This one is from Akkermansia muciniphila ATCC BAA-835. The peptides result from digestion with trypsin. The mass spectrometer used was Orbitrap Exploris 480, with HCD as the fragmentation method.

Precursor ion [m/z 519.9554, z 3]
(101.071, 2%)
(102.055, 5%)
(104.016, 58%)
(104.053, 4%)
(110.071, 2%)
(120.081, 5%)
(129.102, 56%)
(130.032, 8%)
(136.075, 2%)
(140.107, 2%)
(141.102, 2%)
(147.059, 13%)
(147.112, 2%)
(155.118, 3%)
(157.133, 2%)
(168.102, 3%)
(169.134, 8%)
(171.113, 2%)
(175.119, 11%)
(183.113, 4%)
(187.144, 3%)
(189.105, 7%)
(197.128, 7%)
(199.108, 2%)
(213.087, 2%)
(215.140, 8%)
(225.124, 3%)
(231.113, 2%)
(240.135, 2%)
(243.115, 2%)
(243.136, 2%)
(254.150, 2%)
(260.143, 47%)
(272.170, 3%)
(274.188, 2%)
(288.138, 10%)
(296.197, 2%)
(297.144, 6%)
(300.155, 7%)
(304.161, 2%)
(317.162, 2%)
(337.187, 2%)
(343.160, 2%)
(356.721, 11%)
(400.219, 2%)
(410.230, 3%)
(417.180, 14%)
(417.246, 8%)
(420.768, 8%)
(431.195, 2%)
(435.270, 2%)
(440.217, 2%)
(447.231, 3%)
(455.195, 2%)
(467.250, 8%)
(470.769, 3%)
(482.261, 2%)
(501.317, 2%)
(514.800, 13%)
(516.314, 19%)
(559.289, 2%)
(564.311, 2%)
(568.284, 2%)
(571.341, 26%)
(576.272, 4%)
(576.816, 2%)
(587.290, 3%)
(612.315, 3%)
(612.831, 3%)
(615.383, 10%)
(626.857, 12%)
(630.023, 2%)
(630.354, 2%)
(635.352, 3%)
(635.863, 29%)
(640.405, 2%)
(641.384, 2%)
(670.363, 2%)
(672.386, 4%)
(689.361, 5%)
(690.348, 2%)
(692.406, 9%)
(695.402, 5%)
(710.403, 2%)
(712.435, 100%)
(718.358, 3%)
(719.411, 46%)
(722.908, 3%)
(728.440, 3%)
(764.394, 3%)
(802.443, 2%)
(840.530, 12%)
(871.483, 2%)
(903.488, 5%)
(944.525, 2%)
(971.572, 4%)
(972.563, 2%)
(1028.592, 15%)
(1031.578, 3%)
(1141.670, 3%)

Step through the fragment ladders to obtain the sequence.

The precursor ion at m/z 519.9554 carries charge 3+, so its neutral mass is 1556.844 Da.

y series, reading in from the C-terminus, initial value water plus a proton (19.018):
y1 175.119: +156.101 = R
y2 304.161: +129.042 = E
y3 417.246: +113.085 = L/I
y4 516.314: +99.068 = V
y5 615.383: +99.069 = V
y6 712.435: +97.052 = P
y7 840.530: +128.095 = K
y8 971.572: +131.042 = M
y9 1028.592: +57.020 = G
y10 1141.670: +113.078 = L/I
From the last y ion up to MH+: 416.18 = an unread stretch

Reading the b ions from the N-terminus, with a proton (1.007) as the start:
b2 288.138: +287.131 = a gap consistent with M + R, or T + W
b3 417.180: +129.042 = E
b5 587.290: +170.110 = a gap consistent with A + V, or G + L/I

Sequence with mass gaps: <287.131>ELGMKPVVLER. Leu and Ile weigh the same, so both are written L.

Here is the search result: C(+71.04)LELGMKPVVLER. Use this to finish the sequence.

287.131: C(+71.04)L, 287.130 by calculation
Calculated mass 1556.842 Da; observed 1556.844 Da.

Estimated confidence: strong
Peak identities: y1 at 175.119 | y2 at 304.161 | y3 at 417.246 | y4 at 516.314 | y5 at 615.383 | y6 at 712.435 | y6++ at 356.721 | y7 at 840.530 | y7++ at 420.768 | y8 at 971.572 | y9 at 1028.592 | y9++ at 514.800 | y10 at 1141.670 | y10++ at 571.341 | y11++ at 635.863 | y12++ at 692.406 | b2 at 288.138 | b3 at 417.180 | b5 at 587.290 | y3-NH3 at 400.219 | y6-NH3 at 695.402 | y11-H2O++ at 626.857 | a1 at 147.059 | a2 at 260.143 | a5 at 559.289 | int. PV-CO at 169.134 | int. LG at 171.113 | int. PV at 197.128 | int. LE-CO at 215.140 | int. LE-H2O at 225.124 | int. LE at 243.136 | int. PVV at 296.197 | int. ELG at 300.155 | int. GMK at 317.162 | int. ELGM at 431.195 | immonium E at 102.055 | immonium M at 104.053